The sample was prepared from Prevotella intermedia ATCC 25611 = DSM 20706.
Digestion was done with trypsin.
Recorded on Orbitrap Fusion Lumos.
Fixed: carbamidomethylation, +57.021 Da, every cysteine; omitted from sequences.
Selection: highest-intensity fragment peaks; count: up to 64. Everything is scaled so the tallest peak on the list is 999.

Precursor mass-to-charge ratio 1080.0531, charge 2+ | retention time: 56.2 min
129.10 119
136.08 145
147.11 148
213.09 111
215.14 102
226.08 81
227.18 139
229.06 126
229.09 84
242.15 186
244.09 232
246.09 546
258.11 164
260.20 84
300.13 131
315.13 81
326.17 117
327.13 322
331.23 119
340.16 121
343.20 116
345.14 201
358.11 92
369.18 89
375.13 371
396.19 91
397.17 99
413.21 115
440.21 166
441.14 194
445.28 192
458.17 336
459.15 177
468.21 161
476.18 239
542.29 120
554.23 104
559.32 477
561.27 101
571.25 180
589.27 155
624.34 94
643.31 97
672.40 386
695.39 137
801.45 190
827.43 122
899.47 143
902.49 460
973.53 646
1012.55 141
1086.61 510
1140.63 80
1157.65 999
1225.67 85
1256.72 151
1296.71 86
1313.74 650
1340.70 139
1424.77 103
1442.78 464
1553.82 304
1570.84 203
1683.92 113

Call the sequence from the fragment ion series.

The 2+ precursor at m/z 1080.0531 corresponds to a neutral mass of 2158.092 Da.

y ions, from the C-terminus, starting at water plus a proton (19.018):
y1 147.11: +128.09 = K
y2 260.20: +113.09 = L/I
y3 331.23: +71.03 = A
y4 445.28: +114.05 = N
y5 559.32: +114.04 = N
y6 672.40: +113.08 = L/I
y7 801.45: +129.05 = E
y8 902.49: +101.04 = T
y9 973.53: +71.04 = A
y10 1086.61: +113.08 = L/I
y11 1157.65: +71.04 = A
y12 1256.72: +99.07 = V
y13 1313.74: +57.02 = G
y14 1442.78: +129.04 = E
y15 1570.84: +128.06 = Q
y16 1683.92: +113.08 = L/I
End of the y ladder to MH+: 475.18 = a gap, not read here

b ions read from the N-terminal end; the starting point is a proton (1.007):
b2 246.09: +245.08 = a gap that could be M + N
b3 375.13: +129.04 = E
b4 476.18: +101.05 = T
b5 589.27: +113.09 = L/I

What the steps support is <gap 245.08>ETLQEGVALATELNNALK; they leave the rest open. Leu and Ile weigh the same, so both are written L.

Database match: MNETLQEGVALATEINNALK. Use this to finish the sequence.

The gap of 245.08 is MN, calculated 245.083.
Whole peptide: calculated 2158.094 Da, measured 2158.092.

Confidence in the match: 99%
Matched peaks:
mz,ion
147.11,y1
260.20,y2
331.23,y3
445.28,y4
559.32,y5
672.40,y6
801.45,y7
902.49,y8
973.53,y9
1086.61,y10
1157.65,y11
1256.72,y12
1313.74,y13
1442.78,y14
1570.84,y15
1683.92,y16
246.09,b2
375.13,b3
476.18,b4
589.27,b5
129.10,y1-H2O
542.29,y5-NH3
1140.63,y11-NH3
1296.71,y13-NH3
1424.77,y14-H2O
1553.82,y15-NH3
229.06,b2-NH3
358.11,b3-NH3
458.17,b4-H2O
459.15,b4-NH3
571.25,b5-H2O
561.27,a5
215.14,internal TL
226.08,internal NE-H2O
229.09,internal NN
242.15,internal LQ
244.09,internal NE
258.11,internal QE
300.13,internal NNA
315.13,internal QEG
327.13,internal NET-H2O
343.20,internal TLQ
345.14,internal NET
413.21,internal INNA
Probably co-isolated: SDYPNQINNVIGFPYIFR/2 at m/z 1079.04, with y5 695.39, y7 899.47, y8 1012.55, y10 1225.67